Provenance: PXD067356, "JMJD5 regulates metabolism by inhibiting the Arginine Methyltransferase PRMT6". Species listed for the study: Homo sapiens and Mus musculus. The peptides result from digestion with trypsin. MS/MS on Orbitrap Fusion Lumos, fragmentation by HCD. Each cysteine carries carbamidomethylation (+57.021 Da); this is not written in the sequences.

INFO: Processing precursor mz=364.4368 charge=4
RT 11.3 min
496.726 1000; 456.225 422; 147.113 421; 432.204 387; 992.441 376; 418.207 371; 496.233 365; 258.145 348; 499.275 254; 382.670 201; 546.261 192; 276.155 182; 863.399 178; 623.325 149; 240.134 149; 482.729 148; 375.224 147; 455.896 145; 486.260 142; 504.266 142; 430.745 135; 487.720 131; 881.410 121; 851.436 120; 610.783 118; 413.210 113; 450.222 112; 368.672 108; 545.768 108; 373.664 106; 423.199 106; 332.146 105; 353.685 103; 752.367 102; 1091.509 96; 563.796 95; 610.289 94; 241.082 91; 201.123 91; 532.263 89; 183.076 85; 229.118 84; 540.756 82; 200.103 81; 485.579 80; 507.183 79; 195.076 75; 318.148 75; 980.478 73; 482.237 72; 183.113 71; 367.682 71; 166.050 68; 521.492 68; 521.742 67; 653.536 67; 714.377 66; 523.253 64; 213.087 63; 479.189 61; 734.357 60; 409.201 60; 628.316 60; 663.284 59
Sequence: AQEEHRTVEVEK
Confidence in the match: almost certain
Mass error: +1.4 ppm
Bonds covered: 8 of 11
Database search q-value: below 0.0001
Observed mass: 1453.718 Da
Fragment assignments:
147.113 → y1
276.155 → y2
375.224 → y3
504.266 → y4
430.745 → y7++
499.275 → y8++
563.796 → y9++
628.316 → y10++
200.103 → b2
540.756 → b9++
258.145 → y2-H2O
486.260 → y4-H2O
183.076 → b2-NH3
485.579 → precursor+++